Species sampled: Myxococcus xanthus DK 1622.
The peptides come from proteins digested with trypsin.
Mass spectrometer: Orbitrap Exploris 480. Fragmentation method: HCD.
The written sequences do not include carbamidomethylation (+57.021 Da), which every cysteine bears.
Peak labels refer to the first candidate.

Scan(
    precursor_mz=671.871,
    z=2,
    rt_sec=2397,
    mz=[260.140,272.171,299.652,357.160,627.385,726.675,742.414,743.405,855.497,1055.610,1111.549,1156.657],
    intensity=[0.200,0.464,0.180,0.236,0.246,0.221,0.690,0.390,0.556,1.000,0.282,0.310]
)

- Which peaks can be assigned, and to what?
  272.171 [y2 +PR], 627.385 [y5 +LIE], 742.414 [y6 +D], 855.497 [y7 +L], 1055.610 [y9 +SL], 1156.657 [y10 +T], 357.160 [b3-H2O], 260.140 [a2]

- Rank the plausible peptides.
  WTSLLDLIEPR (0.99)